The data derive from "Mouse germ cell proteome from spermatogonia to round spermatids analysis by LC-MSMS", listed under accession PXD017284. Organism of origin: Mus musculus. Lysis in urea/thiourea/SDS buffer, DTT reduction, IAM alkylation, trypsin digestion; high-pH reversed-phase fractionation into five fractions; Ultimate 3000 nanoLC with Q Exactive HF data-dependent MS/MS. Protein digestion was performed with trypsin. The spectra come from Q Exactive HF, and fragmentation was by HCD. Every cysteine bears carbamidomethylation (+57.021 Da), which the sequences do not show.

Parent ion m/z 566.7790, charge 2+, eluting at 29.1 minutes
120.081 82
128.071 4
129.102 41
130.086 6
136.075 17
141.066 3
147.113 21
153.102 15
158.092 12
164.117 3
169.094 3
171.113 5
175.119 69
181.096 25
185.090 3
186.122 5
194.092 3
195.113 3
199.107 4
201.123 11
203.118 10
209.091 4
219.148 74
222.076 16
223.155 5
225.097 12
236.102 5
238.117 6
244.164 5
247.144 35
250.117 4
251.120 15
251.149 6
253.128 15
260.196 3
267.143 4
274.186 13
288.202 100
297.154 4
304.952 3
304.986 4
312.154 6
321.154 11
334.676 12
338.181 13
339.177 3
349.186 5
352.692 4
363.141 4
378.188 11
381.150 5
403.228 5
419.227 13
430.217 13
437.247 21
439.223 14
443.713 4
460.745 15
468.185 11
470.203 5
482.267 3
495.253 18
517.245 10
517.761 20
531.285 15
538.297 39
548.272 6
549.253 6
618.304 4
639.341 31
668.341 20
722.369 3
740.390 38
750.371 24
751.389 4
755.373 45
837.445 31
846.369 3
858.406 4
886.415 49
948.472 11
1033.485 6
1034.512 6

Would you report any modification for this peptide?
No, there is none to report.

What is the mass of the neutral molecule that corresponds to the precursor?
From (m/z − 1.00728) × 2 we get 1131.543 Da.

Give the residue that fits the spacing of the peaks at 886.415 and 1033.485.
Spacing 147.070 -> phenylalanine (F), residue mass 147.068.

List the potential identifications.
VFMSHQDLR, probability 99%

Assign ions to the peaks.
imm(F) 120.081, y1-NH3 158.092, y1 175.119, a2 219.148, int(SH) 225.097, b2 247.144, y2 288.202, y5 2+ 334.676, b3 378.188, int(HQD) 381.150, y3 403.228, y7 2+ 443.713, int(SHQD) 468.185, y8 2+ 517.245, y4 531.285, y5 668.341, y6 755.373, y7 886.415, y8 1033.485

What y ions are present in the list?
y1, y2, y3, y4, y5, y6, y7 and y8.

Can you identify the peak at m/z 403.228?
The ion y3 gives the peak at m/z 403.228; it corresponds to the last 3 residues (DLR), charge 1+.

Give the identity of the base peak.
The peak at m/z 288.202 comes from y2, that is, the last 2 residues (LR), charge 1+.